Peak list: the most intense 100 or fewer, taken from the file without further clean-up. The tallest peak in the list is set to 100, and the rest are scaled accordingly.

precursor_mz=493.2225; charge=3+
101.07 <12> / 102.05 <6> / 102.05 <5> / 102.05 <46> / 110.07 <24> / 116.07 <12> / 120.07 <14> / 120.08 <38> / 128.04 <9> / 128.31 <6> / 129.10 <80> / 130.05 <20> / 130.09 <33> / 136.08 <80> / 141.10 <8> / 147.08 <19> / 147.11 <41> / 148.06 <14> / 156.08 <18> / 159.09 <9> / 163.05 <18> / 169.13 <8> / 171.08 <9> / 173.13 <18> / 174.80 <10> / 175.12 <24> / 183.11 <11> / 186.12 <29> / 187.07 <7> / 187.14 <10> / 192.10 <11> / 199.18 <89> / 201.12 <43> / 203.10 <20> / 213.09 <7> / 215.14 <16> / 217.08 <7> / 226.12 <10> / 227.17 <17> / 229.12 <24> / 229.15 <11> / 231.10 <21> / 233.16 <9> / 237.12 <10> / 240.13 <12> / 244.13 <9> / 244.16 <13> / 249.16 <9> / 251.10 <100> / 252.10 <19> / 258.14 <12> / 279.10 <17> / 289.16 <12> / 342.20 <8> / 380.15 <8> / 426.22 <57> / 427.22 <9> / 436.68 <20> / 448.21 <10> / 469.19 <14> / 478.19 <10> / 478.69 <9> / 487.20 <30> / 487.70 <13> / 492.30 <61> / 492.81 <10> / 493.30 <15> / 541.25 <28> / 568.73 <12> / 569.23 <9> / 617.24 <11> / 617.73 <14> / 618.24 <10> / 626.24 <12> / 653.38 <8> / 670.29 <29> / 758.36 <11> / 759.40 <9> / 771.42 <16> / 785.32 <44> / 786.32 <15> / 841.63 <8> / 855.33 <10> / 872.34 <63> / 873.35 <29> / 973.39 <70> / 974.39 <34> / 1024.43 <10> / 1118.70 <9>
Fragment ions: 175.12: y1+ +R; 289.16: y2+ +N; 426.22: y3+ +H; 541.25: y4+ +D; 670.29: y5+ +E; 785.32: y6+ +D; 872.34: y7+ +S; 436.68: y7++; 973.39: y8+ +T; 487.20: y8++; 568.73: y9++ +Y; 626.24: y10++ +D; 227.17: b2+ +LL; 342.20: b3+ +D; 478.19: y8-H2O++; 617.24: y10-H2O++; 617.73: y10-NH3++; 199.18: a2+; 201.12: int. LD-CO; 229.12: int. LD; 251.10: int. DY-CO; 279.10: int. DY; 102.05: imm E; 110.07: imm H; 136.08: imm Y; 252.10: int. DY-CO M+1; 427.22: y3+ M+1; 478.69: y8-H2O++ M+1; 487.70: y8++ M+1; 569.23: y9++ M+1; 618.24: y10-NH3++ M+1; 786.32: y6+ M+1; 873.35: y7+ M+1; 974.39: y8+ M+1
Peptide matches:
1. LLDYTSDEDHNR (confidence 0.99)
Chemical formula: C61H92N18O25 | Share of listed intensity explained: 55% | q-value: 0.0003 | Source protein: glutamate formimidoyltransferase (ftcD, A0ABX6J567) | Species: Blautia producta

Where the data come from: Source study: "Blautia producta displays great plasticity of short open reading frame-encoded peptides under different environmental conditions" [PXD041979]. The analysed material came from Blautia producta ATCC 27340 = DSM 2950. The proteins underwent trypsin digestion. Fragment ions were generated by HCD.